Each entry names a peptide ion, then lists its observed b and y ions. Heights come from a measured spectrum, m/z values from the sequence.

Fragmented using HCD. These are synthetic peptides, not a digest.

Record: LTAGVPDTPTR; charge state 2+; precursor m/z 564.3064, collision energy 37
175.119 8 = y1
215.139 14 = b2
343.198 11 = b4
343.677 9 = y6 2+
373.219 8 = y3
442.266 2 = b5
457.241 4 = y9 2+
474.267 82 = y4
589.294 6 = y5
686.347 100 = y6
785.415 4 = y7
842.437 16 = y8
913.474 30 = y9
1014.521 5 = y10

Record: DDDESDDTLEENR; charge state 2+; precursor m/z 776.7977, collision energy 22
175.119 8 = y1
231.061 13 = b2
289.162 25 = y2
346.088 31 = b3
418.204 44 = y3
475.131 45 = b4
547.247 67 = y4
562.163 21 = b5
604.257 5 = y10 2+
660.331 36 = y5
661.771 24 = y11 2+
677.190 14 = b6
719.284 3 = y12 2+
761.379 28 = y6
792.217 12 = b7
876.406 32 = y7
893.264 24 = b8
991.433 49 = y8
1006.348 22 = b9
1078.465 100 = y9
1135.391 18 = b10
1207.507 16 = y10
1264.434 10 = b11
1322.534 8 = y11
1378.476 3 = b12

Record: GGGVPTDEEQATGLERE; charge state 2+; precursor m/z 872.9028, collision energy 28
172.072 4 = b3
271.140 11 = b4
304.162 3 = y2
368.193 2 = b5
433.204 4 = y3
546.288 2 = y4
603.310 7 = y5
704.357 8 = y6
737.836 100 = y13 2+
775.394 7 = y7
787.371 2 = y14 2+
903.453 6 = y8
1032.496 6 = y9
1161.538 5 = y10
1276.565 6 = y11
1377.613 5 = y12
1474.666 38 = y13

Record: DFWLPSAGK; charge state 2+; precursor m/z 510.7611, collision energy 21
204.134 2 = y2
263.103 34 = b2
275.171 1 = y3
362.203 2 = y4
379.713 25 = y7 2+
449.182 45 = b3
453.248 4 = y8 2+
459.256 90 = y5
562.266 13 = b4
572.340 60 = y6
758.420 100 = y7

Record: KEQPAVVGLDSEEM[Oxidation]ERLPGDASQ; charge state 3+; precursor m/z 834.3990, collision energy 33
147.076 100 = y1
234.108 77 = y2
258.145 8 = b2
305.146 5 = y3
327.184 2 = b6 2+
386.203 37 = b3
405.229 3 = b8 2+
477.194 2 = y5
483.256 2 = b4
554.293 11 = b5
574.247 73 = y6
653.362 36 = b6
687.331 9 = y7
752.430 24 = b7
809.452 13 = b8
843.432 8 = y8
907.933 19 = b16 2+
922.536 6 = b9
964.475 15 = b17 2+
972.474 5 = y9
1037.563 8 = b10
1058.497 2 = y20 2+
1099.026 9 = b20 2+
1119.510 3 = y10
1134.544 5 = b21 2+
1178.060 4 = b22 2+
1248.552 2 = y11

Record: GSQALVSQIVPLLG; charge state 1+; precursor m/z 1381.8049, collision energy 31
273.119 7 = b3
344.156 41 = b4
399.260 50 = y4
457.241 76 = b5
498.329 15 = y5
556.309 100 = b6
643.341 20 = b7
771.400 49 = b8
884.484 65 = b9
983.552 27 = b10

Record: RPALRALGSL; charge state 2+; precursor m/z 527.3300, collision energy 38
132.102 21 = y1
219.134 20 = y2
254.161 2 = b2
276.155 4 = y3
297.695 14 = b5 2+
325.198 7 = b3
333.214 3 = b6 2+
389.756 3 = b7 2+
418.267 7 = b8 2+
438.282 10 = b4
449.279 10 = y9 2+
461.783 21 = b9 2+
616.378 4 = y6
729.462 8 = y7
800.499 18 = y8
897.552 100 = y9

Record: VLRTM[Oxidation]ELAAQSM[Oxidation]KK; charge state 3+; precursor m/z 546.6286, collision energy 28
147.113 18 = y1
213.160 6 = b2
275.208 9 = y2
309.176 9 = b5 2+
319.171 15 = y5 2+
354.689 32 = y6 2+
369.261 3 = b3
373.697 68 = b6 2+
390.208 38 = y7 2+
422.243 6 = y3
430.239 62 = b7 2+
446.750 15 = y8 2+
465.758 44 = b8 2+
501.276 9 = b9 2+
509.275 38 = y4
511.271 6 = y9 2+
617.344 9 = b5
637.334 41 = y5
708.371 91 = y6
713.363 18 = y12 2+
746.387 100 = b6
769.905 21 = y13 2+
779.408 82 = y7
859.471 26 = b7
892.492 6 = y8
930.508 24 = b8
1001.545 9 = b9

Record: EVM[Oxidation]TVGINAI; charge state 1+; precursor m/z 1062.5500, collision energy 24
477.201 16 = b4
576.270 55 = b5
586.356 19 = y6
633.291 47 = b6
687.404 11 = y7
746.375 88 = b7
860.418 27 = b8
931.455 100 = b9